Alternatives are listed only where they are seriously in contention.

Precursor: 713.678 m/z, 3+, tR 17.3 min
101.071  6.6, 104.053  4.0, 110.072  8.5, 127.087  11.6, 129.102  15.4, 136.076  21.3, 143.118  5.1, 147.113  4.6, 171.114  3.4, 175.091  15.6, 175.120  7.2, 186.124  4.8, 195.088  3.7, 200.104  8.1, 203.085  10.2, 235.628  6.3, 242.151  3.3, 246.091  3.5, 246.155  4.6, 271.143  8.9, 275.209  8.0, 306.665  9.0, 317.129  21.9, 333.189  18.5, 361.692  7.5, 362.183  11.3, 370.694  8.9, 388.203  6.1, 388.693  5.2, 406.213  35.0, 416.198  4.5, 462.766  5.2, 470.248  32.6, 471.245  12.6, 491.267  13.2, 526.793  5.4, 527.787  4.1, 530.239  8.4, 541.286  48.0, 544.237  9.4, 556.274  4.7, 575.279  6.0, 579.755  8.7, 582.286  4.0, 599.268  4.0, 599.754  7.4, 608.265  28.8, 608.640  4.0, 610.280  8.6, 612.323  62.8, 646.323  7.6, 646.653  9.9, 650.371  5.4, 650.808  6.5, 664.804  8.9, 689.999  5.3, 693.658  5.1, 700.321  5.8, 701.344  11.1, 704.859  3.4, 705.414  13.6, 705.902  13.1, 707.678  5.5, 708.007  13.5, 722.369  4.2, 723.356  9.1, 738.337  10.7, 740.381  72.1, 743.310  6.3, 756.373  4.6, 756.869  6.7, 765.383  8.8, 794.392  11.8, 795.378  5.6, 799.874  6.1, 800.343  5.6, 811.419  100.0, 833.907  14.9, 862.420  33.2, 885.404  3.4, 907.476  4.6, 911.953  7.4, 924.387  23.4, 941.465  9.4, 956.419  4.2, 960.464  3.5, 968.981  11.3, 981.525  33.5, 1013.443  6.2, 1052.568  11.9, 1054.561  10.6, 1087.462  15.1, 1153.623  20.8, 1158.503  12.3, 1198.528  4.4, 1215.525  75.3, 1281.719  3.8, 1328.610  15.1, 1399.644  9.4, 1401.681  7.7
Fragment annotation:
- immonium Q, 101.071
- immonium M, 104.053
- immonium H, 110.072
- immonium Y, 136.076
- int. GI-CO, 143.118
- int. GI, 171.114
- a2, 175.091
- y1, 175.120
- int. GH, 195.088
- int. AQ, 200.104
- b2, 203.085
- y4 2+, 235.628
- int. AGI, 242.151
- int. MN, 246.091
- y2, 246.155
- y5 2+, 271.143
- y6 2+, 306.665
- b3, 317.129
- y3, 333.189
- y7-H2O 2+, 361.692
- y7-NH3 2+, 362.183
- y7 2+, 370.694
- a4, 388.203
- y8 2+, 406.213
- b4, 416.198
- y4, 470.248
- y10 2+, 491.267
- y5, 541.286
- b10 2+, 544.237
- b11 2+, 579.755
- a6, 582.286
- b12-NH3 2+, 599.754
- b12 2+, 608.265
- b6, 610.280
- y6, 612.323
- y19 3+, 646.323
- y19 3+ iso1, 646.653
- b13 2+, 664.804
- y20 3+, 689.999
- b14 2+, 700.321
- y14 2+, 701.344
- prec-H2O 3+, 707.678
- prec-NH3 3+, 708.007
- y7-H2O, 722.369
- y7-NH3, 723.356
- b7, 738.337
- y7, 740.381
- y15-H2O 2+, 756.373
- y15-NH3 2+, 756.869
- y15 2+, 765.383
- y8-NH3, 794.392
- b16 2+, 799.874
- y8, 811.419
- y16 2+, 833.907
- y17 2+, 862.420
- y9-NH3, 907.476
- y18 2+, 911.953
- y19-NH3 2+, 960.464
- y19 2+, 968.981
- y10, 981.525
- y11, 1052.568
- b10, 1087.462
- b11, 1158.503
- b12, 1215.525
- b13, 1328.610
- b14, 1399.644
- y14, 1401.681
Candidates, best first:
1. AMNVGHQGEYAGIAQAAHSAR - 99%
Matched intensity: 80%
Bond coverage: 18 of 20
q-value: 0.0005
Protein's organism: Methanococcus maripaludis
Neutral mass: 2138.012 Da

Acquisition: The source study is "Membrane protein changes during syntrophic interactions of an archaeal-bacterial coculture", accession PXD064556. Species in the dataset: Nitratidesulfovibrio vulgaris str. Hildenborough and Methanococcus maripaludis S2. Conditions of this sample: treatment: monoculture; material: whole cells; medium: CCMA medium, anaerobic, 37 °C; time: stationary phase. Protein digestion was performed with trypsin. Instrument: Orbitrap Exploris 480, HCD.